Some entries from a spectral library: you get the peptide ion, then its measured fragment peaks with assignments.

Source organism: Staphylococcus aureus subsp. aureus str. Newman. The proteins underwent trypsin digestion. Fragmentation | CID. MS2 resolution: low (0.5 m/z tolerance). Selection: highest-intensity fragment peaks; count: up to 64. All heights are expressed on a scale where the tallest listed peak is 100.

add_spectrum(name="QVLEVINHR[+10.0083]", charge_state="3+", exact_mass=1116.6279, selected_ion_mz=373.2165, mz=np.array([128.10, 173.06, 183.10, 185.14, 201.11, 213.15, 214.15, 243.16, 275.15, 284.08, 297.44, 302.12, 322.26, 324.62, 328.28, 330.23, 345.14, 351.25, 355.17, 356.23, 357.43, 358.40, 359.38, 361.37, 362.22, 363.88, 364.71, 367.13, 389.07, 415.38, 416.35, 420.12, 425.02, 427.74, 429.86, 436.28, 438.69, 445.70, 452.25, 453.26, 458.69, 459.33, 463.52, 467.07, 472.81, 475.56, 476.26, 484.58, 493.41, 494.28, 501.61, 502.72, 509.31, 514.48, 531.29, 532.35, 544.33, 545.41, 549.43, 550.92, 552.17, 645.47, 646.43, 655.30]), intensity=np.array([5, 12, 4, 11, 19, 4, 4, 4, 13, 5, 16, 5, 6, 34, 4, 5, 5, 4, 14, 6, 8, 5, 5, 48, 4, 89, 4, 96, 24, 6, 4, 11, 5, 7, 24, 33, 6, 32, 12, 6, 13, 4, 5, 6, 4, 5, 4, 8, 4, 4, 4, 5, 7, 6, 13, 18, 54, 13, 6, 100, 5, 26, 9, 4]), assignment=["", "", "", "y1", "", "", "", "", "y4++", "", "", "", "y2", "y5++", "", "", "", "", "", "", "", "", "", "", "", "", "", "prec-H2O+++", "y6++", "", "", "", "", "", "", "y3", "", "y7++", "b4-H2O", "", "", "", "", "", "", "", "", "", "", "", "", "", "", "", "", "", "", "", "y4", "", "", "", "", ""])
Probability: 0.99

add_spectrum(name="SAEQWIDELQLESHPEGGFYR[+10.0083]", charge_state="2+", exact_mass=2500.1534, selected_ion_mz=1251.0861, mz=np.array([602.28, 609.45, 610.37, 712.49, 713.59, 772.52, 835.51, 836.53, 837.46, 950.46, 959.74, 972.61, 973.46, 1027.64, 1034.98, 1041.49, 1044.47, 1059.55, 1060.68, 1072.85, 1073.63, 1078.73, 1101.04, 1171.84, 1172.62, 1177.29, 1182.43, 1188.70, 1189.77, 1200.77, 1201.74, 1208.02, 1211.45, 1220.39, 1225.14, 1301.82, 1302.78, 1313.77, 1314.89, 1335.76, 1411.37, 1412.16, 1412.80, 1429.84, 1430.88, 1511.89, 1542.96, 1543.98, 1632.02, 1638.96, 1639.95, 1648.80, 1649.95, 1667.04, 1668.01, 1672.01, 1673.08, 1782.92, 1787.13, 1788.08, 1892.98, 1900.04, 1901.04, 1950.17]), intensity=np.array([4, 13, 5, 5, 4, 6, 100, 14, 7, 7, 5, 22, 5, 5, 6, 13, 5, 36, 10, 7, 5, 4, 4, 5, 5, 5, 8, 32, 12, 7, 6, 8, 5, 4, 5, 26, 12, 5, 8, 4, 5, 10, 14, 11, 11, 5, 19, 6, 4, 6, 9, 21, 12, 19, 14, 23, 17, 5, 23, 19, 8, 7, 8, 7]), assignment=["b5", "y5", "y5 isotope", "", "", "", "y7", "y7 isotope", "", "", "b8", "y8", "y8 isotope", "", "", "", "", "y9", "y9 isotope", "", "", "", "", "", "", "", "", "y10", "y10 isotope", "b10", "b10 isotope", "y20++", "", "", "", "y11", "y11 isotope", "b11", "", "", "", "", "y12-NH3", "y12", "y12 isotope", "b13-H2O", "y13", "y13 isotope", "", "a14", "", "", "", "b14", "b14 isotope", "y14", "y14 isotope", "", "y15", "y15 isotope", "b16", "y16", "y16 isotope", "b17"])
Probability: 0.99

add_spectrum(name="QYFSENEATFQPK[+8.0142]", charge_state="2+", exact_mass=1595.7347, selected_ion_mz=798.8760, mz=np.array([252.27, 349.38, 380.23, 385.23, 439.34, 498.25, 570.57, 595.38, 628.48, 637.52, 653.46, 670.49, 678.34, 682.03, 682.87, 692.70, 698.54, 699.62, 715.07, 715.87, 734.25, 751.45, 754.74, 755.55, 763.54, 767.75, 772.26, 777.38, 780.82, 781.59, 786.62, 789.93, 790.90, 828.56, 881.51, 883.52, 907.37, 909.34, 910.12, 924.87, 925.61, 942.61, 952.54, 961.56, 962.58, 982.71, 1021.92, 1022.83, 1023.78, 1027.74, 1039.71, 1040.78, 1053.56, 1072.28, 1073.43, 1077.99, 1158.81, 1182.01, 1182.70, 1305.76, 1314.84, 1327.68, 1328.70, 1345.76]), intensity=np.array([4, 8, 4, 6, 4, 4, 3, 3, 9, 3, 5, 3, 3, 4, 5, 5, 3, 11, 11, 5, 4, 3, 3, 4, 4, 4, 7, 5, 15, 27, 6, 98, 3, 10, 8, 7, 3, 4, 4, 3, 4, 14, 3, 3, 3, 4, 17, 100, 25, 6, 9, 5, 3, 32, 9, 3, 17, 3, 6, 16, 3, 11, 4, 3]), assignment=["y2", "", "y3", "", "b3", "", "", "", "y5", "b5-H2O", "y11++", "", "", "", "", "", "", "y6", "", "", "", "b6-H2O", "", "", "", "", "", "", "", "", "", "prec-H2O++", "", "y7", "b7-NH3", "", "", "", "", "", "y8-NH3", "y8", "b8-NH3", "", "", "", "", "", "", "", "", "", "", "", "", "", "y10", "", "", "y11", "", "b11-H2O", "", "b11"])
Probability: 0.99

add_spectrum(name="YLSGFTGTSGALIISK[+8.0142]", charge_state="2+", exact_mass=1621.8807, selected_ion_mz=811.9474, mz=np.array([277.20, 355.29, 468.46, 540.42, 541.34, 551.42, 568.48, 621.33, 641.57, 651.43, 652.52, 655.73, 665.00, 669.56, 673.14, 674.06, 696.76, 698.48, 708.54, 709.59, 726.57, 737.48, 768.58, 777.75, 780.72, 784.98, 785.99, 789.84, 793.82, 794.64, 796.59, 799.85, 802.85, 859.94, 860.66, 878.53, 883.14, 896.62, 897.76, 917.68, 953.04, 953.80, 954.71, 962.67, 969.73, 972.03, 974.41, 975.18, 992.79, 1024.04, 1024.76, 1037.79, 1054.82, 1055.75, 1089.45, 1090.16, 1155.74, 1202.88, 1250.76, 1259.96, 1268.73, 1346.90, 1363.89, 1381.95]), intensity=np.array([6, 11, 6, 7, 6, 6, 9, 6, 6, 15, 8, 7, 30, 14, 6, 9, 9, 8, 8, 18, 8, 7, 7, 6, 10, 8, 6, 6, 29, 9, 19, 5, 20, 9, 8, 5, 6, 11, 12, 7, 6, 7, 48, 6, 6, 6, 64, 13, 5, 22, 8, 12, 13, 60, 100, 36, 6, 13, 12, 18, 13, 30, 7, 10]), assignment=["b2", "y3", "y4", "a5", "", "b5-NH3", "b5", "", "a6", "b6-H2O", "", "", "y14-H2O++", "b6", "", "y14++", "", "a7", "b7-H2O", "y7", "b7", "", "", "", "", "", "", "", "", "", "y8", "", "prec-H2O++", "", "", "", "", "b9-H2O", "y9", "", "", "", "y10", "", "", "", "", "", "", "", "b11-H2O", "y11-H2O", "", "y11", "", "", "b12", "y12", "b13-H2O", "y13", "b13", "y14", "b14-H2O", "b14"])
Probability: 0.99

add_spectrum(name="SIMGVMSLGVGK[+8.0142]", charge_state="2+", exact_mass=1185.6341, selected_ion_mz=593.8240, mz=np.array([201.17, 212.13, 245.11, 326.25, 332.30, 368.21, 451.22, 460.30, 461.66, 470.27, 471.76, 473.33, 479.40, 480.33, 481.36, 488.29, 493.80, 515.76, 529.75, 553.33, 555.33, 556.67, 557.50, 560.03, 565.19, 567.30, 568.49, 575.44, 576.41, 582.65, 584.61, 585.75, 630.47, 634.53, 674.89, 695.77, 696.70, 698.57, 699.46, 701.34, 706.53, 715.80, 720.68, 721.57, 753.12, 756.94, 766.96, 769.22, 772.84, 773.64, 776.03, 798.62, 802.93, 804.22, 829.47, 833.19, 854.58, 855.62, 922.70, 942.65, 957.60, 975.47, 985.66, 986.61]), intensity=np.array([9, 11, 9, 10, 9, 24, 9, 11, 28, 23, 15, 10, 10, 13, 17, 22, 99, 24, 20, 12, 9, 10, 10, 13, 36, 14, 36, 55, 17, 16, 45, 9, 12, 9, 9, 24, 11, 23, 100, 22, 22, 16, 12, 10, 13, 10, 10, 17, 28, 15, 9, 16, 11, 11, 23, 11, 11, 64, 9, 13, 19, 23, 11, 72]), assignment=["b2", "y2", "", "", "b3", "y4", "", "a5", "", "b5-H2O", "", "", "", "", "y5", "b5", "y10++", "", "", "", "", "", "", "", "", "", "y6", "", "", "", "prec-H2O++", "", "", "", "", "", "", "", "y7", "", "b7", "", "", "", "", "", "", "", "", "", "", "y8", "", "", "", "", "", "y9", "", "", "b10-H2O", "b10", "", "y10"])
Probability: 0.99